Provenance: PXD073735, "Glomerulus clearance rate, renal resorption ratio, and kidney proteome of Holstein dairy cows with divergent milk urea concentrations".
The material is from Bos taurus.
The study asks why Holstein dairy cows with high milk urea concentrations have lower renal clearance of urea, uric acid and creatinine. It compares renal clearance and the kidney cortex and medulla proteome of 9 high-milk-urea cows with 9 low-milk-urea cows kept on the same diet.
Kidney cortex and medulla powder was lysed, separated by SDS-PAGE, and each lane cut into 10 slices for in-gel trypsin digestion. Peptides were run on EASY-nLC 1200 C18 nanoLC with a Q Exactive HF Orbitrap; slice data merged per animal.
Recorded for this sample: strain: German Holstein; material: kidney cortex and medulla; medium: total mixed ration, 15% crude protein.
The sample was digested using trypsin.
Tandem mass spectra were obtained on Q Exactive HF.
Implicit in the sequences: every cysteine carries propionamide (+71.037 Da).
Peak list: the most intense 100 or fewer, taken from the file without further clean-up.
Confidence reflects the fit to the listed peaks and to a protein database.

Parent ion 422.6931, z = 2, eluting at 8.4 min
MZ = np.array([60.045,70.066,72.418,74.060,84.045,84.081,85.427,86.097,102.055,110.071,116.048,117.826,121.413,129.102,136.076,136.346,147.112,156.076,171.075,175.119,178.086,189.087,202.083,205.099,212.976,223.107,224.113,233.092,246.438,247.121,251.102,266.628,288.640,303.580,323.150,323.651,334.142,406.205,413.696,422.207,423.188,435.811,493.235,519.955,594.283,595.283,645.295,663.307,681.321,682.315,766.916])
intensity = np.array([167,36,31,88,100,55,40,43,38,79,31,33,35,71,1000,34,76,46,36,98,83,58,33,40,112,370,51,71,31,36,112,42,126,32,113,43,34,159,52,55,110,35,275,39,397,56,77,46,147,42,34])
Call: YSTSGSSR - 99%
Calculated monoisotopic mass: 843.3723 Da | Precursor mass error: -0.7 ppm | Explained intensity: 66% | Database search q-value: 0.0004 | Taxon: Bos taurus | Observed mass: 843.372 Da | Order taken from the database: G5-S7
What each peak is: immonium S = 60.05, immonium T = 74.06, immonium Y = 136.08, internal ST-H2O = 171.08, y1 = 175.12, internal ST = 189.09, a2 = 223.11, a2 13C = 224.11, b2-H2O = 233.09, y5(2+) = 247.12, b2 = 251.10, y6-H2O(2+) = 288.64, b3-H2O = 334.14, y4 = 406.21, y5 = 493.24, y6 = 594.28, y6 13C = 595.28, y7-H2O = 663.31, y7 = 681.32